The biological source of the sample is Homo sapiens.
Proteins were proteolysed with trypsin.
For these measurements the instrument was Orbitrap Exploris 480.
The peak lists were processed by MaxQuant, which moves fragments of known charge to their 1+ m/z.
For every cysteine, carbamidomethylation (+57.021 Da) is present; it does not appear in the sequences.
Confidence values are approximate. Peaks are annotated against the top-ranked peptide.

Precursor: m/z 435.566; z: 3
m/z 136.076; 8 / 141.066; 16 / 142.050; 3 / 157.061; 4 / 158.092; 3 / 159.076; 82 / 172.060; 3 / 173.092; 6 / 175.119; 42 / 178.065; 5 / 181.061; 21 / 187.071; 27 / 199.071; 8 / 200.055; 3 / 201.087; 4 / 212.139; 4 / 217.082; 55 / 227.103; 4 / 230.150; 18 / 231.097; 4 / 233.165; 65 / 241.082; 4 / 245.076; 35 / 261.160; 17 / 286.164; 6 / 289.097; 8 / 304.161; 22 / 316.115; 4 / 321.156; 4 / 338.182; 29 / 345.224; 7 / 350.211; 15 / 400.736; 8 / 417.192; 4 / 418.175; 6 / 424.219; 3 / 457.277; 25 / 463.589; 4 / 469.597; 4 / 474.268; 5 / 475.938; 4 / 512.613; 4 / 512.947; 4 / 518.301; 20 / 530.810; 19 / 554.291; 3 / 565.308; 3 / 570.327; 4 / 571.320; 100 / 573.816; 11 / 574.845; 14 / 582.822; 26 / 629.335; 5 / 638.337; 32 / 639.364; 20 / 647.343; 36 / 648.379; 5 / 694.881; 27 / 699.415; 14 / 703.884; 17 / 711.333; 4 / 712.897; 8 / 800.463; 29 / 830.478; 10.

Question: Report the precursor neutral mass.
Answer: The neutral mass is 1303.676 Da, from (m/z − 1.00728) × 3.

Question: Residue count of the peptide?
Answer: 11 amino acid residues.

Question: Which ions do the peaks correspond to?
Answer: [(158.092, "y1-17"), (175.119, "y1"), (217.082, "a2"), (245.076, "b2"), (286.164, "y5(2+)"), (345.224, "y3"), (350.211, "y6(2+)"), (400.736, "y7(2+)"), (457.277, "y8(2+)"), (474.268, "y4"), (530.810, "y9(2+)"), (554.291, "y5-17"), (571.320, "y5"), (699.415, "y6"), (800.463, "y7")]

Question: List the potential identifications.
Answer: DEFLTKPEVAR
Assignment confidence: 99%
Lower-ranked matches: nothing close

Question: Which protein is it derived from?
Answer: Serine-protein kinase ATM (ATM, Q13315), residues 2569 to 2579.

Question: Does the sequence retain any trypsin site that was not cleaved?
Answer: None.

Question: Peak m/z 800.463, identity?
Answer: Peak at m/z 800.463, assigned y7: the last 7 residues (TKPEVAR), charge 1+.